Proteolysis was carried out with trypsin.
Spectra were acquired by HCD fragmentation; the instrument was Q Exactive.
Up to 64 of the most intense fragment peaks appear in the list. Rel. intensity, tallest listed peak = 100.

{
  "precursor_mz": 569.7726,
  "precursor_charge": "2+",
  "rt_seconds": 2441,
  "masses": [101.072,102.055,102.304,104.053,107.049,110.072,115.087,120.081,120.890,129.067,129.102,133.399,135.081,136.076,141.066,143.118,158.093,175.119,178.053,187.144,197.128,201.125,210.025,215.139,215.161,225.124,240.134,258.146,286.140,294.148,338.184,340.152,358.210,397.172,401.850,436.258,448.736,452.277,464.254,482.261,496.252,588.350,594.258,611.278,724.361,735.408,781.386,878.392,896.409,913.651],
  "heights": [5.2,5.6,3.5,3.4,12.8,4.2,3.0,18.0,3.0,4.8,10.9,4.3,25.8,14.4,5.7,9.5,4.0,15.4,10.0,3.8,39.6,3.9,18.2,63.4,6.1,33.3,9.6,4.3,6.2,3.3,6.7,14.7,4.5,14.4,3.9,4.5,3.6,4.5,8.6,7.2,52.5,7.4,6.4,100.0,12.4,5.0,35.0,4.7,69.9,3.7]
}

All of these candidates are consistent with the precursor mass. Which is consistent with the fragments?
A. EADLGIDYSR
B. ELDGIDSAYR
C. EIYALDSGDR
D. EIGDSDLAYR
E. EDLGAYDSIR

B (ELDGIDSAYR). Matched ions (b and y): 1 for A, 7 for B, 2 for C, 4 for D and 3 for E.

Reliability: high
Fragment matches: 102.055 (a(1)), 136.076 (imm. Y), 158.093 (y(1)-NH3), 175.119 (y(1)), 215.139 (a(2)), 225.124 (b(2)-H2O), 286.140 (internal LDG), 338.184 (y(2)), 340.152 (b(3)-H2O), 397.172 (b(4)-H2O), 496.252 (y(4)), 594.258 (y(5)-NH3), 611.278 (y(5)), 724.361 (y(6)), 781.386 (y(7)), 878.392 (y(8)-H2O), 896.409 (y(8))